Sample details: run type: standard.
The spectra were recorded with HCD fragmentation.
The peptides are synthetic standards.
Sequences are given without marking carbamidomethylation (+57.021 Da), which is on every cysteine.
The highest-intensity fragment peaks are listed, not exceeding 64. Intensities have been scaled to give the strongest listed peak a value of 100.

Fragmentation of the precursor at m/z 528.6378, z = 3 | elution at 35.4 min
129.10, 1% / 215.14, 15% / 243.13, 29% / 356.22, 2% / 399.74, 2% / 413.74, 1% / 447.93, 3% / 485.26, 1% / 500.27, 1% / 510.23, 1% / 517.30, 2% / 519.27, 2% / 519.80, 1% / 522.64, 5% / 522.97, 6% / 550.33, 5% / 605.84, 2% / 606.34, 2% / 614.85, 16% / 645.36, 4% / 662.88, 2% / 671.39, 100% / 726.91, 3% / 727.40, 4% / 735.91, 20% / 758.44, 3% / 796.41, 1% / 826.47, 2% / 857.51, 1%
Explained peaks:
y11++: 671.39
b2: 243.13
y12++: 735.91
y10++: 614.85
a2: 215.14
p-H2O+++ 13C: 522.97
y9++: 550.33
p-H2O+++: 522.64
y5: 645.36
b6: 727.40
y6: 758.44
y12-H2O++: 726.91
y11+++: 447.93
y11-NH3++: 662.88
y10-H2O++ 13C: 606.34
b3: 356.22
y4: 517.30
y10-H2O++: 605.84
b7: 826.47
b4: 485.26
y4-NH3: 500.27
b7++: 413.74
y1-H2O: 129.10
y7: 857.51
Best hit: LEIENKVLQEQLK
Certainty: very strong, 99%
Modified residues: none; Monoisotopic mass: 1582.8930 Da; Share of listed intensity explained: 97%; Cleavages seen: 8 of 12